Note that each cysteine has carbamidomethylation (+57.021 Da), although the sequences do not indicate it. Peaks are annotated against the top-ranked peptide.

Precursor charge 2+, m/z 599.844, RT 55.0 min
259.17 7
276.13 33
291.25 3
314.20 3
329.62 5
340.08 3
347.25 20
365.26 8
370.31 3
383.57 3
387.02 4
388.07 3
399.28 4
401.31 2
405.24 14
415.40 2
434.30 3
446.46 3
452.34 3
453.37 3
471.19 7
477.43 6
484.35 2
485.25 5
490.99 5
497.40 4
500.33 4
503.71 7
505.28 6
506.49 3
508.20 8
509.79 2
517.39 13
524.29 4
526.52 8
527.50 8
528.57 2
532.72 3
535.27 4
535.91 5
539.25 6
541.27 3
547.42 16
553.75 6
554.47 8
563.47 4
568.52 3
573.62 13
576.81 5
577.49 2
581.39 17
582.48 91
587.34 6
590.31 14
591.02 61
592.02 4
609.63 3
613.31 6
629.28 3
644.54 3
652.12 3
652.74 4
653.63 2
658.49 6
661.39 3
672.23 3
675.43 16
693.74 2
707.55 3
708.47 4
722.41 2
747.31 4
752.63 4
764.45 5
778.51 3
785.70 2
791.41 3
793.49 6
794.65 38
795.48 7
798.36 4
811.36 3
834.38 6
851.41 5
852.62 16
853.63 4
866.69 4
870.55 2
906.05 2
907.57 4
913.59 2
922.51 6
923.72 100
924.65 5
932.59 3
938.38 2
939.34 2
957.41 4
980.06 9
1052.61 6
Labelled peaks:
452.34 y4
794.65 y7
923.72 y8
526.52 y9²⁺
276.13 b2
405.24 b3
517.39 y9-H2O²⁺
259.17 b2-NH3
500.33 b4-H2O
591.02 precursor-H2O²⁺
795.48 y7 M+1
924.65 y8 M+1
First choice: FQELQTVSIK[Label:13C(6)]
Confidence: strong
PTMs: a heavy SILAC label on K10; Elemental formula: C48[13C]6H89N13O17; Theoretical neutral mass: 1197.6701 Da; Intensity explained: 36%; Cleavages seen: 4 of 9; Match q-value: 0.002; Species: Saccharomyces cerevisiae; Measured neutral mass: 1197.673 Da; Order taken from the database: L4-T6, V7-K10

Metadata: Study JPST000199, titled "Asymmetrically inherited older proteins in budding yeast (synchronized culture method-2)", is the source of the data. Sample: Saccharomyces cerevisiae. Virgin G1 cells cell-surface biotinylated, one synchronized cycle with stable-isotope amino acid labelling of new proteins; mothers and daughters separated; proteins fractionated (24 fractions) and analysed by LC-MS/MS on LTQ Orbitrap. Experimental condition: run type: fraction series; material: mother cells; time: one synchronized cell cycle from virgin G1 cells; fraction: 9. For digestion, trypsin was used. The peptides were measured on LTQ Orbitrap. MS2 resolution: low (0.5 m/z tolerance).